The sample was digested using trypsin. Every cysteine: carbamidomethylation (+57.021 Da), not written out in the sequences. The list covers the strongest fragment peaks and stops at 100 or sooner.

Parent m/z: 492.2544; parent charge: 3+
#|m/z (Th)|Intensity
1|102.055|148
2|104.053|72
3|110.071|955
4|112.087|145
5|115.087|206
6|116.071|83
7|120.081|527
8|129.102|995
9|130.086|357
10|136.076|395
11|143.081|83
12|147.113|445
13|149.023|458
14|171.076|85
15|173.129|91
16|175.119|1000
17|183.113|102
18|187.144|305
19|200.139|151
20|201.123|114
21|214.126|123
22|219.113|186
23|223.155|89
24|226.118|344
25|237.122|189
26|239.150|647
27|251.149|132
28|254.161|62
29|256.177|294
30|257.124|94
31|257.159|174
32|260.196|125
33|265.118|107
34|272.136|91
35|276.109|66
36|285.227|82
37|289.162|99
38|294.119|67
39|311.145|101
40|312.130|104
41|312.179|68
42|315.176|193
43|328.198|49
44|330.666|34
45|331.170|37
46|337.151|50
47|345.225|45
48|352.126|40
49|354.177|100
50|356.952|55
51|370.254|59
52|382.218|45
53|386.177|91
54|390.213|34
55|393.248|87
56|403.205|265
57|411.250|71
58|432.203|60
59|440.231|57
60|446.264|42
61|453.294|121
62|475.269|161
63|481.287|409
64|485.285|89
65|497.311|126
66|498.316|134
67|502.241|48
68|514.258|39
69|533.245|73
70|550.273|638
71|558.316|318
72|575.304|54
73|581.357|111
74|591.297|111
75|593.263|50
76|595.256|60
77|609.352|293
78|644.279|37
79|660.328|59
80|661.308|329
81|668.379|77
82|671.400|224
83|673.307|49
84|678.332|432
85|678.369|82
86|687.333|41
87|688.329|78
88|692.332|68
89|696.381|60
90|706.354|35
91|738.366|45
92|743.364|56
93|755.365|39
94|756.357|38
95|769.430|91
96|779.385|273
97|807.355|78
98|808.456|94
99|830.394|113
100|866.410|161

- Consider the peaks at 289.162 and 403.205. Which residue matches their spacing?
  The gap is 114.043, which matches asparagine (N), residue mass 114.043.

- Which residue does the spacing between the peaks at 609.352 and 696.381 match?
  The distance between the peaks is 87.029, which fits the residue mass of serine (S), 87.032.

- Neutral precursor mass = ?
  By the relation M = (m/z − 1.00728) × 3, M is 1473.741 Da.

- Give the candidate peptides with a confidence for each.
  * VRPQQSTQFNNR (near certain)

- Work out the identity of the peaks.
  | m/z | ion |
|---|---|
| 175.119 | y1 |
| 289.162 | y2 |
| 403.205 | y3 |
| 550.273 | y4 |
| 678.332 | y5 |
| 779.385 | y6 |
| 866.410 | y7 |
| 256.177 | b2 |
| 481.287 | b4 |
| 609.352 | b5 |
| 696.381 | b6 |
| 272.136 | y2-NH3 |
| 386.177 | y3-NH3 |
| 533.245 | y4-NH3 |
| 661.308 | y5-NH3 |
| 239.150 | b2-NH3 |
| 120.081 | b2-NH3^2 |
| 678.369 | b6-H2O |
| 390.213 | b7-H2O^2 |
| 453.294 | a4 |
| 668.379 | a6 |
| 354.177 | internal PQQ |
| 382.218 | internal RPQ |
| 112.087 | immonium R-NH3 |

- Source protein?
  Putative calcineurin B subunit (G4VT56), residues 93 to 104.